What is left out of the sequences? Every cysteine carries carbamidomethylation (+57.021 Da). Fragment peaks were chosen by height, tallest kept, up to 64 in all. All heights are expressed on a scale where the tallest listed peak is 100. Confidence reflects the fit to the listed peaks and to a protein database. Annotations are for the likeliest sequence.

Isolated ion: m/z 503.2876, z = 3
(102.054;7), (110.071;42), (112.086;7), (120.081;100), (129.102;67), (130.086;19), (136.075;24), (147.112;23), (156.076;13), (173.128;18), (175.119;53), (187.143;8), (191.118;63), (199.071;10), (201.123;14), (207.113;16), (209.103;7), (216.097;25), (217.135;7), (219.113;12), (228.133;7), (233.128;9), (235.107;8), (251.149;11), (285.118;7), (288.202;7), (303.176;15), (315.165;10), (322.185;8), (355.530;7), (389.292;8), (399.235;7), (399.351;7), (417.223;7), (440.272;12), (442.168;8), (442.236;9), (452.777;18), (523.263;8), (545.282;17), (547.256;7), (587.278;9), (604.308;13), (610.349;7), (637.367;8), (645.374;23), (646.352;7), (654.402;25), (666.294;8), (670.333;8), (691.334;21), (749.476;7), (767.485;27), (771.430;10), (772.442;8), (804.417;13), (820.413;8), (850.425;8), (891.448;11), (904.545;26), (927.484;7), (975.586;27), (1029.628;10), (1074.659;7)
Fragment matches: y1 +R at 175.119, y3 +HK at 440.272, y5 +TL at 654.402, y6 +L at 767.485, y7 +H at 904.545, y7²⁺ at 452.777, y8 +A at 975.586, y9 +V at 1074.659, y11²⁺ +SQ at 645.374, b2 +AF at 219.113, b6 at 604.308, y6-H2O at 749.476, b6-NH3 at 587.278, a2 at 191.118, internal FS-CO at 207.113, internal AH at 209.103, internal SQ at 216.097, internal QV at 228.133, internal FS at 235.107, internal HL at 251.149, internal SQV at 315.165, internal AHL at 322.185, imm(H) at 110.071, imm(R-NH3) at 112.086, imm(F) at 120.081
Likeliest peptide: AFSQVAHLTLHKR (very high)
Modified residues: none | Chemical formula: C68H110N22O17 | Calculated monoisotopic mass: 1506.8419 Da | Precursor mass error: -0.6 ppm | Matched intensity: 55% | Bond coverage: 8 of 12 | Residues the ladder does not order: A1-F2, S3-Q4, T9-L10, H11-K12

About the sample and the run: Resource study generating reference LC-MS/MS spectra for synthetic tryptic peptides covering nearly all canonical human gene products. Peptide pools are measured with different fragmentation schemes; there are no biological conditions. Experimental condition: run type: standard. Frag. method: HCD. Source: synthetic peptides.